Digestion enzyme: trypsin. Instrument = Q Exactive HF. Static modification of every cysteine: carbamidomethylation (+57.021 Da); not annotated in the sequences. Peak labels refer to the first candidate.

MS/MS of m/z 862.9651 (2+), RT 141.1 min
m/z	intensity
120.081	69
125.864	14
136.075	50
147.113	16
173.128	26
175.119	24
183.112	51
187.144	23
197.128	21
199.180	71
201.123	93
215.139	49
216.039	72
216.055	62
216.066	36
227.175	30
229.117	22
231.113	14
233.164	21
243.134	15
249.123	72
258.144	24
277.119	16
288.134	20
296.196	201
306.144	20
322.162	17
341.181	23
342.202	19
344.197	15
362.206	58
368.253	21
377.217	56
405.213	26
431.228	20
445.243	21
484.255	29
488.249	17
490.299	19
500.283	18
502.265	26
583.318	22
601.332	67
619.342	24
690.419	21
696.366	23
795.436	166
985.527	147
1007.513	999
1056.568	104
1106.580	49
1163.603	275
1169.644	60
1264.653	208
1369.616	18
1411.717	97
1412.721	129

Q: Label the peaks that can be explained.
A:
m/z 120.081: F immonium
m/z 136.075: Y immonium
m/z 173.128: a2
m/z 175.119: y1
m/z 183.112: b2-H2O
m/z 187.144: int(TI-CO)
m/z 197.128: int(VP)
m/z 201.123: b2
m/z 215.139: int(TI)
m/z 231.113: int(FT-H2O)
m/z 249.123: int(FT)
m/z 258.144: int(TGV)
m/z 288.134: int(FTG-H2O)
m/z 296.196: b3-H2O
m/z 306.144: int(FTG)
m/z 344.197: int(TIF-H2O)
m/z 362.206: int(TIF)
m/z 405.213: int(FTGV)
m/z 601.332: b6-H2O
m/z 619.342: b6
m/z 696.366: y6
m/z 795.436: y7
m/z 1007.513: y9
m/z 1106.580: y10
m/z 1163.603: y11
m/z 1264.653: y12
m/z 1411.717: y13
m/z 1412.721: y13 13C

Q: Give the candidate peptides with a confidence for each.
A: VTIFTGVPDVYSALSR
Estimated probability: 99%
Alternatives: none found

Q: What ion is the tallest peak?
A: m/z 1007.513, ion y9, the last 9 residues (PDVYSALSR), charge 1+.

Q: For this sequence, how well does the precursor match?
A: The m/z calculates to 862.9645, so the error is +0.7 ppm.

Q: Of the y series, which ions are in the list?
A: y1, y6, y7, y9, y10, y11, y12 and y13.